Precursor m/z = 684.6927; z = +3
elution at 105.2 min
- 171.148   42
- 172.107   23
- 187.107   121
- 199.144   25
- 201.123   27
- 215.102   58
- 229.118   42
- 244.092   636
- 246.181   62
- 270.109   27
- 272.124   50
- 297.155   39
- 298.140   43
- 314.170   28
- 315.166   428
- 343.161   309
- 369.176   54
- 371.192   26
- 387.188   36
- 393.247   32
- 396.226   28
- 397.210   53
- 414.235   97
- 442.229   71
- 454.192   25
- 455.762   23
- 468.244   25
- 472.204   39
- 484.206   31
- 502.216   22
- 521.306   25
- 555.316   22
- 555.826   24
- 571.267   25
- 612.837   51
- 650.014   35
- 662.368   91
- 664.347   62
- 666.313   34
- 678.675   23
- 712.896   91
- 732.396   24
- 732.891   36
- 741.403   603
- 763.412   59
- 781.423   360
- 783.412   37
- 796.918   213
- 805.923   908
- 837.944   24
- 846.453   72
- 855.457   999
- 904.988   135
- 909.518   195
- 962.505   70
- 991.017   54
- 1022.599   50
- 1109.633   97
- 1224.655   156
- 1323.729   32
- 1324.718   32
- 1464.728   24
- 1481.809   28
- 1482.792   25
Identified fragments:
- 855.46: y(16)²⁺
- 805.92: y(15)²⁺
- 244.09: b(3)
- 741.40: y(14)²⁺
- 315.17: a(4)
- 781.42: y(7)
- 343.16: b(4)
- 796.92: y(15)-H2O²⁺
- 909.52: y(8)
- 1224.66: y(11)
- 904.99: y(17)²⁺
- 187.11: int. DV-CO
- 1109.63: y(10)
- 414.24: a(5)
- 712.90: y(13)²⁺
- 662.37: y(12)²⁺
- 846.45: y(16)-H2O²⁺
- 442.23: b(5)
- 962.51: y(18)²⁺
- 246.18: y(2)
- 215.10: int. DV
- 991.02: y(19)²⁺
- 612.84: y(11)²⁺
- 272.12: int. GDV
- 1022.60: y(9)
- 171.15: int. VV-CO
- 229.12: int. VE
- 387.19: int. VEGT
- 732.89: y(14)-NH3²⁺
- 1323.73: y(12)
- 393.25: y(3)
- 314.17: int. DVV
- 1481.81: y(14)
- 201.12: int. TV
- 371.19: int. GDVV
- 571.27: b(6)
- 521.31: y(5)
- 199.14: int. VV
- 732.40: y(14)-H2O²⁺
- 555.32: y(10)²⁺
First choice: AGDVVEGTVDSIKPYGAFVK (prob. 99%)
Elemental formula: C93H146N22O30
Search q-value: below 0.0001
Protein: S1 RNA-binding domain-containing protein (ABID13_001865, A0A3E2VE16)
Position in protein: 165-184
Protein's organism: Enterocloster citroniae
Order not shown by the fragments: P14-Y15, G16-A17, V19-K20

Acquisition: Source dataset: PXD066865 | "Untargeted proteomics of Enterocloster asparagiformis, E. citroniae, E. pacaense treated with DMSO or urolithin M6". Conditions of this sample: material: cell lysate; treatment: vehicle (DMSO); time: 4 h. Enzyme used for proteolysis: trypsin. Instrument = Orbitrap Fusion.